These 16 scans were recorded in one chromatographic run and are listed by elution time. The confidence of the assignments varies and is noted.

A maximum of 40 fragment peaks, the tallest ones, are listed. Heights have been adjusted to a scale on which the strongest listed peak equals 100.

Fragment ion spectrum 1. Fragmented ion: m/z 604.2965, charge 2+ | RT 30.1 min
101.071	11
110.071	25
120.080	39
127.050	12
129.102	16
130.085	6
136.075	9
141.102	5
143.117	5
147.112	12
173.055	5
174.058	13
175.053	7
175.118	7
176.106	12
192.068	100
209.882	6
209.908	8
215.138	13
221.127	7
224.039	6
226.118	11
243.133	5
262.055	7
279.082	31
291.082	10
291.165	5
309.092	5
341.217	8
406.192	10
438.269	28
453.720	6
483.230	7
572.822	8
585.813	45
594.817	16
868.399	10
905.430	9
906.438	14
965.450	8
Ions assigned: y1 +K at 147.112; y3 +GS at 291.165; y4 +N[+0.9840] at 406.192; y8 at 868.399; y9 +P at 965.450; y9^2 at 483.230; b2 +IE at 243.133; y1-H2O at 129.102; y1-NH3 at 130.085; a2 at 215.138; imm Y at 136.075
Top hit: IEPGELYN[+0.9840]GSK
Conf.: 80%

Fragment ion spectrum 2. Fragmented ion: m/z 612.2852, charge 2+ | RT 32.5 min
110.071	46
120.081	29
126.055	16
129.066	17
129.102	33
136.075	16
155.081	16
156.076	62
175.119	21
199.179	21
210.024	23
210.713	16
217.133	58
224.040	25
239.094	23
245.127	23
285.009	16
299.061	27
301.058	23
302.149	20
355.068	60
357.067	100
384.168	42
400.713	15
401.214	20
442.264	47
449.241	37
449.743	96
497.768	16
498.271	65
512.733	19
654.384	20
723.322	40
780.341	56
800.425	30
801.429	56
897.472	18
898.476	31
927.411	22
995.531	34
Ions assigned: y1 +H at 156.076; y3 +PM at 384.168; y7 at 723.322; y8 +G at 780.341; y9 +F at 927.411; y10^2 +P at 512.733; b2 +AG at 129.066; int(PFG) at 302.149; imm H at 110.071; imm F at 120.081
Top hit: AGAPFGPGANPMH
Conf.: 99%
Bonds covered: 7 of 12

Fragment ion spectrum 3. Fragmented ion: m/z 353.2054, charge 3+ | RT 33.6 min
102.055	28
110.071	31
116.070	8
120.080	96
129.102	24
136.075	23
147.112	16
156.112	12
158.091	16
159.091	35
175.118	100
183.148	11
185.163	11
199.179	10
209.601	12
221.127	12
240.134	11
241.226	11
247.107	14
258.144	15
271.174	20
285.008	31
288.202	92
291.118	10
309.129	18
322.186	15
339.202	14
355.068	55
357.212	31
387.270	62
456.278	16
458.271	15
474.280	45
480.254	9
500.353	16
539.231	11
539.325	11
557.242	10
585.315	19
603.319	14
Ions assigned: y1 +R at 175.118; y2 +L at 288.202; y3 +V at 387.270; y4 +L at 500.353; b3 +GNH at 309.129; b5 +FT at 557.242; y1-NH3 at 158.091; y2-NH3 at 271.174; b3-H2O at 291.118; b5-H2O at 539.231; imm H at 110.071; imm F at 120.080
Top hit: GNHFTLVLR isolated at M+1
Conf.: 99%
Bonds covered: 5 of 8

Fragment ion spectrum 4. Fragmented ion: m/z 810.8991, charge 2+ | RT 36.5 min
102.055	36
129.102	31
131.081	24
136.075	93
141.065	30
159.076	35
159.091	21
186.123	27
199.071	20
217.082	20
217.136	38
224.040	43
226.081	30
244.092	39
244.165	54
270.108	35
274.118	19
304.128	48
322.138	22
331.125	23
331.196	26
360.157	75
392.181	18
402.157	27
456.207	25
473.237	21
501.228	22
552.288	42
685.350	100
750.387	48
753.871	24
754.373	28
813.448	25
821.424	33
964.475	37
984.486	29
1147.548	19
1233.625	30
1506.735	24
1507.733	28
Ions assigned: y5 at 552.288; y7 +PT at 750.387; y8 +A at 821.424; y9 +Y at 984.486; y10 +Y at 1147.548; b3 +MID at 360.157; b4 +L at 473.237; y1-H2O at 129.102; a2 at 217.136; int(DLY) at 392.181; imm Y at 136.075
Top hit: MIDLYYAPTPNGHK isolated at M+1
Conf.: 90%
Bonds covered: 6 of 13

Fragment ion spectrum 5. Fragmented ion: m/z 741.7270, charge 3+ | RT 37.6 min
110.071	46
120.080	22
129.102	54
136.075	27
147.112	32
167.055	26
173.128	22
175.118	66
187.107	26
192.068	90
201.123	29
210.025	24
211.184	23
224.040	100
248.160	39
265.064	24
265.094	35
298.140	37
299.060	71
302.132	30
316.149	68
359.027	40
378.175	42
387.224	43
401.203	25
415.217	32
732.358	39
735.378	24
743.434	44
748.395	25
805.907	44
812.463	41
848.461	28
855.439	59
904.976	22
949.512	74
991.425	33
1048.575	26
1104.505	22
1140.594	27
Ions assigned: y1 +K at 147.112; y2 +T at 248.160; y15^2 at 748.395; y16^2 +N[+0.9840] at 805.907; y17^2 +V at 855.439; y18^2 +V at 904.976; b2 +LS at 201.123; b3 +D at 316.149; b4 +V at 415.217; b12 at 1140.594; y1-H2O at 129.102; b3-H2O at 298.140; a2 at 173.128; a4 at 387.224; int(SDV) at 302.132; int(SDVV) at 401.203; imm H at 110.071
Top hit: LSDVVVN[+0.9840]GNLAGHSAEVAQITK
Conf.: 90%
Bonds covered: 9 of 21

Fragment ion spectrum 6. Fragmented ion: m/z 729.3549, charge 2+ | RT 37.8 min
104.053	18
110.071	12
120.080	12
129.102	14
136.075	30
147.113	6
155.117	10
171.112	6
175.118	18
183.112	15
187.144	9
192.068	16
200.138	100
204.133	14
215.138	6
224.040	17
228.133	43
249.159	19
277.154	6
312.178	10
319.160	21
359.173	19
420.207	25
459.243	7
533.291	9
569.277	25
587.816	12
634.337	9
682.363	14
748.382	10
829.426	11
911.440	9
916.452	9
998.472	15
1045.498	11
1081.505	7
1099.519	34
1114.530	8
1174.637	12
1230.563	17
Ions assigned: y1 +K at 147.113; y2 +G at 204.133; y3 +N[+0.9840] at 319.160; y4 +T at 420.207; y5 +L at 533.291; y6 +T at 634.337; y7 +N at 748.382; y8 +Y at 911.440; y9 +S at 998.472; y10 +T at 1099.519; y11 +M at 1230.563; b2 +NL at 228.133; b3 +M at 359.173; y1-H2O at 129.102; y10-H2O at 1081.505; a2 at 200.138; int(TL-CO) at 187.144; int(TL) at 215.138; imm M at 104.053; imm Y at 136.075
Top hit: NLMTSYNTLTN[+0.9840]GK
Conf.: 90%
Bonds covered: 11 of 12

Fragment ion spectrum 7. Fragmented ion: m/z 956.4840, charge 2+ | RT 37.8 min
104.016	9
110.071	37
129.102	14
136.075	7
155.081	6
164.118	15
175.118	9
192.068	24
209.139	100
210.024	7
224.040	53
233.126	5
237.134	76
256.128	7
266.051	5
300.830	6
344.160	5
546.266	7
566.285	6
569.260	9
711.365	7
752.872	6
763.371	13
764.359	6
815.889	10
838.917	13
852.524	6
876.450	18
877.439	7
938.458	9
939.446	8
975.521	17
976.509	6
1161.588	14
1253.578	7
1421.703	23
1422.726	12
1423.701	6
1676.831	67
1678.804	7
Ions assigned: y4 at 566.285; y11 at 1253.578; y1-H2O at 129.102; imm Y at 136.075
Top hit: KADVMITDASEALYQQK isolated at M+1
Conf.: 60%

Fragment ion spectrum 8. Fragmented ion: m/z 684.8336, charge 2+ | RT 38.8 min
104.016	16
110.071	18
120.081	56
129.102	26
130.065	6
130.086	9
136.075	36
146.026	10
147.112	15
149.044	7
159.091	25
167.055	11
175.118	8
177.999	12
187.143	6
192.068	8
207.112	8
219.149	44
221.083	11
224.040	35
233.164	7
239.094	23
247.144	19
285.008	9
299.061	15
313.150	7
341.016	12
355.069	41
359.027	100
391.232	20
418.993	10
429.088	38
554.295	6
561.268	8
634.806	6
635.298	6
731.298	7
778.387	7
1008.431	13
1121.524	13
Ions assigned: y1 +K at 147.112; y3 +PF at 391.232; y4 +Y at 554.295; y6 +HS at 778.387; y8 +DD at 1008.431; y9 +L at 1121.524; y9^2 at 561.268; y10^2 +F at 634.806; b2 +VF at 247.144; y1-H2O at 129.102; y1-NH3 at 130.086; a2 at 219.149; imm H at 110.071; imm F at 120.081; imm Y at 136.075
Top hit: VFLDDHSYPFK isolated at M+1
Conf.: 99%
Bonds covered: 7 of 10

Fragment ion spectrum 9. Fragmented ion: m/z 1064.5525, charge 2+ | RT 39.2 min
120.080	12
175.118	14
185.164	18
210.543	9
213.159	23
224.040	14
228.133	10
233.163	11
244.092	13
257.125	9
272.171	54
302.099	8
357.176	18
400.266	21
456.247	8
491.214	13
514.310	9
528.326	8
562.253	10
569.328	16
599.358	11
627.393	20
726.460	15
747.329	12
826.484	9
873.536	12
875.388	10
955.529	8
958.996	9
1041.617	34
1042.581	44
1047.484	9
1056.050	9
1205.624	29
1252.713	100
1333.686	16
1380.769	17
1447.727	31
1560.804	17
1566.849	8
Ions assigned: y1 +R at 175.118; y2 +P at 272.171; y3 +K at 400.266; y4 +N at 514.310; y5 +L at 627.393; y6 +V at 726.460; y7 +F at 873.536; y9 +PA at 1041.617; y11 +PN at 1252.713; y12 +Q at 1380.769; b4 at 491.214; b5 +A at 562.253; b7 +GQ at 747.329; b8 +Q at 875.388; a2 at 233.163; int(VL-CO) at 185.164; int(VL) at 213.159; int(LN) at 228.133; int(DAG) at 244.092; int(QQ) at 257.125; int(DDA) at 302.099; imm F at 120.080
Top hit: FLDDAGQQPNPAFVLNKPR isolated at M+1
Conf.: 99%
Bonds covered: 12 of 18

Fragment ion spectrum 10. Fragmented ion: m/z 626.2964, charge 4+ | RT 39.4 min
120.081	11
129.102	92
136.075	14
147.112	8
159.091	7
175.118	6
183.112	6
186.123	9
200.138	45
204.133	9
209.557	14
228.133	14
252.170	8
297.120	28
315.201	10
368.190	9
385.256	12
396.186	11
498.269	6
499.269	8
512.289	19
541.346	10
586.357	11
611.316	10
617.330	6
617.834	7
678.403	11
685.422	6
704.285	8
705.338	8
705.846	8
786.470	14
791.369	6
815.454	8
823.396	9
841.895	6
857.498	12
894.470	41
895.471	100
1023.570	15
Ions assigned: y1 +R at 175.118; y3 +PL at 385.256; y5 +GV at 541.346; y6 +H at 678.403; y7 +H at 815.454; y11^2 at 611.316; y13^2 +GM at 705.338; y15^2 +GD at 791.369; y16^2 +T at 841.895; b7-NH3 at 704.285; imm F at 120.081; imm Y at 136.075; y13^2 13C at 705.846
Top hit: YNTN[+0.9840]GGIVTGDGMGMAFHHGVPLR
Conf.: 65%
Alternative assignments: YN[+0.9840]TNGGIVTGDGMGMAFHHGVPLR (25%)

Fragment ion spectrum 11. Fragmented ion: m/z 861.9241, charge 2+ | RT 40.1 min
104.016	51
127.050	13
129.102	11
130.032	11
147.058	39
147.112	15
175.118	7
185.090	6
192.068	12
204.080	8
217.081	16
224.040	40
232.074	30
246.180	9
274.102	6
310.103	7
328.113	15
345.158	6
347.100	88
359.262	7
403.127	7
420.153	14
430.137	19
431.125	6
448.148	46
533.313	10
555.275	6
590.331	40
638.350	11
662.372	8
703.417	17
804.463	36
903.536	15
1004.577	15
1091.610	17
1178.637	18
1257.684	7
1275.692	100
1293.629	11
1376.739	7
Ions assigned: y1 +K at 147.112; y2 +V at 246.180; y3 +L at 359.262; y4 +C[+71.0371] at 533.313; y5 +G at 590.331; y6 +L at 703.417; y7 +T at 804.463; y8 +V at 903.536; y9 +T at 1004.577; y10 +S at 1091.610; y11 +S at 1178.637; y12 +P at 1275.692; y12^2 at 638.350; y13 +T at 1376.739; b2 +C[+71.0371]G at 232.074; b3 +D at 347.100; b4 +T at 448.148; y1-H2O at 129.102; y12-H2O at 1257.684; b4-H2O at 430.137; a1 at 147.058; a2 at 204.080; a4 at 420.153; int(PS) at 185.090; int(DT) at 217.081; int(GDT) at 274.102; int(LGC[+71.0371]) at 345.158
Top hit: C[+71.0371]GDTPSSTVTLGC[+71.0371]LVK
Conf.: 90%

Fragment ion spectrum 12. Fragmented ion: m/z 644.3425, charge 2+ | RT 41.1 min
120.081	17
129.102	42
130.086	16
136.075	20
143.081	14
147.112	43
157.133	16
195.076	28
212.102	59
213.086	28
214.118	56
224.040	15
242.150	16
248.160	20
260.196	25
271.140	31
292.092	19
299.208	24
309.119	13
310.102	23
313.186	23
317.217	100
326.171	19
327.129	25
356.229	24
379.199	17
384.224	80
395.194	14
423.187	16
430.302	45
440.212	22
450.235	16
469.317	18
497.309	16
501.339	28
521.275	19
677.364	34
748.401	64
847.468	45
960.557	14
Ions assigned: y1 +K at 147.112; y2 +T at 248.160; y3 +M at 379.199; y4 +A at 450.235; y5 +A at 521.275; y7 +GV at 677.364; y8 +A at 748.401; y9 +V at 847.468; y10 +I at 960.557; b2 +NP at 212.102; b3 +D at 327.129; b4 +I at 440.212; y1-H2O at 129.102; y1-NH3 at 130.086; b2-NH3 at 195.076; b3-H2O at 309.119; b3-NH3 at 310.102; b4-NH3 at 423.187; int(AA) at 143.081; int(PD) at 213.086; int(VAA) at 242.150; int(PDI) at 326.171
Top hit: NPDIVAGVAAMTK isolated at M+1
Conf.: 99%
Bonds covered: 10 of 12

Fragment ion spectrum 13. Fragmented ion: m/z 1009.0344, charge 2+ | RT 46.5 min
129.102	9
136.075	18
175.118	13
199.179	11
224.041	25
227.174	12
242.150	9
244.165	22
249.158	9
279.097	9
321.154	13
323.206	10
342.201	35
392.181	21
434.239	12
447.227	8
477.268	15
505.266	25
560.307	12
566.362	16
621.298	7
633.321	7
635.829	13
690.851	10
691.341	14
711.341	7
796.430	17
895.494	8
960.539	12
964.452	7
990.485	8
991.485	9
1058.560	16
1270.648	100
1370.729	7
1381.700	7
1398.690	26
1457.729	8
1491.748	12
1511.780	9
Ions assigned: y1 +R at 175.118; y4 +SQG at 447.227; y5 +L at 560.307; y7 +HV at 796.430; y8 +V at 895.494; y9 +Y at 1058.560; y11 +PD at 1270.648; y11^2 at 635.829; y12 +Q at 1398.690; y13 +I at 1511.780; b2 +IL at 227.174; b3 +D at 342.201; b4 +Y at 505.266; y12-NH3 at 1381.700; y12-H2O^2 at 690.851; y12-NH3^2 at 691.341; a2 at 199.179; a4 at 477.268; int(IQ) at 242.150; int(DY) at 279.097; int(LDY) at 392.181; int(PDYVHV) at 711.341; imm Y at 136.075
Top hit: ILDYIQPDYVHVLSQGR isolated at M+1
Conf.: 99%
Bonds covered: 11 of 16

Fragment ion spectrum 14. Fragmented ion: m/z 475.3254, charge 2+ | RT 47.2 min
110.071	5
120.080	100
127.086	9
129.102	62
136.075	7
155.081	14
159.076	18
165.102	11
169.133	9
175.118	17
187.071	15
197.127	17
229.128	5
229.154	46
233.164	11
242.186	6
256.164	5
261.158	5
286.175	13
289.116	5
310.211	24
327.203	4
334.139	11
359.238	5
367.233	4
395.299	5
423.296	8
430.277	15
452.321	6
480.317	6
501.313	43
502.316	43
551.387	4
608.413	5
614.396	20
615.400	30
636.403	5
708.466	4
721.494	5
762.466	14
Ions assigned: y2 +PL at 229.154; y3 +G at 286.175; y7 at 708.466; b2 +IK at 242.186; b5 +PVL at 551.387; b7 +LG at 721.494
Top hit: IKPVLLGPL
Conf.: 60%

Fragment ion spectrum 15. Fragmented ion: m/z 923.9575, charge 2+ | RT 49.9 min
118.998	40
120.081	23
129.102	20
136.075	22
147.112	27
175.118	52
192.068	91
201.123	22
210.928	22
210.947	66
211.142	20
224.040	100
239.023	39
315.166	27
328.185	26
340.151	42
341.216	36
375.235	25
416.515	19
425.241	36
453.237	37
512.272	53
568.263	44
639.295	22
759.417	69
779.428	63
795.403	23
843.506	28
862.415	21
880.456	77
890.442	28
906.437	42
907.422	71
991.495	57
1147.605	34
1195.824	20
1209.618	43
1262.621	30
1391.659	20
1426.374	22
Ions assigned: y1 +R at 175.118; y3 +LS at 375.235; y7 at 759.417; y8 +M at 890.442; y9 +T at 991.495; y11 +GV at 1147.605; y12 +D at 1262.621; y13 +E at 1391.659; b6-NH3 at 568.263
Top hit: LGN[+0.9840]GLEDGVTMGPMVLSR
Conf.: 90%
Bonds covered: 8 of 17

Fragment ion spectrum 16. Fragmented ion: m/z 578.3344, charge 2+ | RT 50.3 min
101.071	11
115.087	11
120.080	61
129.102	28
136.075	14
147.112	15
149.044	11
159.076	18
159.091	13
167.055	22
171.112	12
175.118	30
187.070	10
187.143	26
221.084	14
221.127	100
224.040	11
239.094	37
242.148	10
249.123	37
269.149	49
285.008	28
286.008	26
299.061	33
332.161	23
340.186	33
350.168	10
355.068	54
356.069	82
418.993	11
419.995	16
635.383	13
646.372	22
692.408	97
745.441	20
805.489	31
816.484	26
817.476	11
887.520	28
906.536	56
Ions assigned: y1 +R at 175.118; y5 at 635.383; y6 +G at 692.408; y7 +I at 805.489; y8 +T at 906.536; b2 +TF at 249.123; b3 +T at 350.168; b3-H2O at 332.161; a2 at 221.127; int(IG) at 171.112; int(IGA) at 242.148; imm F at 120.080; imm Y at 136.075
Top hit: TFTIGALYLR isolated at M+1
Conf.: 99%
Bonds covered: 5 of 9

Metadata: Proteins were subjected to digestion with trypsin. Instrument used: Q Exactive HF.